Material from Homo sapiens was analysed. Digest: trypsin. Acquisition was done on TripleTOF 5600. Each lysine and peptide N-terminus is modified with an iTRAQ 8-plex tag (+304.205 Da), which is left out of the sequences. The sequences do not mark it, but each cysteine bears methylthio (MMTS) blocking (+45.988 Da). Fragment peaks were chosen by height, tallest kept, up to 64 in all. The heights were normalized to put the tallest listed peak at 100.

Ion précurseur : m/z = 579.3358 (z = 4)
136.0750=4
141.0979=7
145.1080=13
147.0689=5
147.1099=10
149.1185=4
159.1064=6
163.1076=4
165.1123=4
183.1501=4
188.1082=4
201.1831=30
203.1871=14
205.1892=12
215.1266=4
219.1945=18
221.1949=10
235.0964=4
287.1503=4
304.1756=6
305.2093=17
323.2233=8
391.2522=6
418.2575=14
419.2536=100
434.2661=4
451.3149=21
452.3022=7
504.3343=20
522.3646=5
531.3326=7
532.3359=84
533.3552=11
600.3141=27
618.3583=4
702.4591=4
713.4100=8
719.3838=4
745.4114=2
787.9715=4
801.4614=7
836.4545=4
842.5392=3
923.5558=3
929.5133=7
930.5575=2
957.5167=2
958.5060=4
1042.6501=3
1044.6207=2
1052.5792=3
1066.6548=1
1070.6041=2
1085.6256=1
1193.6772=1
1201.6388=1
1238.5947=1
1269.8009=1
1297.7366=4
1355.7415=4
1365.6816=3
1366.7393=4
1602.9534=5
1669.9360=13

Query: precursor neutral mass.
The calculation (m/z − 1.00728) × 4 returns 2313.314 Da.

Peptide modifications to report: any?
No, none.

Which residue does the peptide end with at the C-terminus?
Lysine, symbol K.

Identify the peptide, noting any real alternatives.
{"NILGGTVFREPIICK": "confident"}

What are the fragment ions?
y(1) (451.3149), y(2) (600.3141), y(3) (713.4100), y(6) (1052.5792), y(8) (1355.7415), y(12) (1669.9360), b(1) (419.2536), b(2) (532.3359), b(4) (702.4591), b(12) 2+ (801.4614), int FR (304.1756), intact tag (305.2093)

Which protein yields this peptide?
Isocitrate dehydrogenase [NADP], mitochondrial (IDH2, P48735), residues 141 to 155.

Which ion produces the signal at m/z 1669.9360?
m/z 1669.9360: y(12), the last 12 residues (GGTVFREPIICK), charge 1+.

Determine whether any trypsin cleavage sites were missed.
Missed after R9; count 1.

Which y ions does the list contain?
y1, y2, y3, y6, y8 and y12.